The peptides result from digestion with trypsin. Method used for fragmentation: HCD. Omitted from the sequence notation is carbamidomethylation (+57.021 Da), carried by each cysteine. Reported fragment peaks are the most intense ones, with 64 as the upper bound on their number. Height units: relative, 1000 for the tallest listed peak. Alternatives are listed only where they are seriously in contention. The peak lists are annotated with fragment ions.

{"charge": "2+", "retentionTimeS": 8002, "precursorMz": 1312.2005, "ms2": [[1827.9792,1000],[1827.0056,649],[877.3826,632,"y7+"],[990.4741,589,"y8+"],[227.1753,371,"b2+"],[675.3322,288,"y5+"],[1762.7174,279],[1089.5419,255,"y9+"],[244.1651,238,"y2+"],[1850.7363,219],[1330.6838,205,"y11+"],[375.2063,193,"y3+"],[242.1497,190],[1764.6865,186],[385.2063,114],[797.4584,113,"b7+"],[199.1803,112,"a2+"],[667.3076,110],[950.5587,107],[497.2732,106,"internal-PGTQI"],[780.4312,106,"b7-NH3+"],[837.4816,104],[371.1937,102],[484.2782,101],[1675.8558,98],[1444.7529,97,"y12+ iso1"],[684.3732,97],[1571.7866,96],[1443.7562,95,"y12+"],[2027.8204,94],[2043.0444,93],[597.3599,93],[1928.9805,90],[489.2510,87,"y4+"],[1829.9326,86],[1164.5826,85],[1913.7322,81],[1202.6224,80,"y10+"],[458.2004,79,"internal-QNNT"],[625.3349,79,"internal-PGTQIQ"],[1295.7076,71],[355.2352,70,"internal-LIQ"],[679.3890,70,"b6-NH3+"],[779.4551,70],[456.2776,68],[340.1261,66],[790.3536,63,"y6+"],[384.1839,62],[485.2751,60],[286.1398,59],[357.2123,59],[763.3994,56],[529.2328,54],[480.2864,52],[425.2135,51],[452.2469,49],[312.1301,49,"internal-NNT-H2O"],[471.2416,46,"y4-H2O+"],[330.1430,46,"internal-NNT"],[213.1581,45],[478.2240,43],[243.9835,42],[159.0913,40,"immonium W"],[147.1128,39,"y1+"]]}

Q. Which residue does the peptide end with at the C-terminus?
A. K (lysine).

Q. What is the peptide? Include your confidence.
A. ILIQNNTPGTQIQLVISDWNMPK (0.99)

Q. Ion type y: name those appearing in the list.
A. y1, y2, y3, y4, y5, y6, y7, y8, y9, y10, y11 and y12.

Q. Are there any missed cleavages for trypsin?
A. None.

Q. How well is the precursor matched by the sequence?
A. Expected m/z 1312.1993; deviation +0.9 ppm.

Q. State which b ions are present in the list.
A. b2 and b7.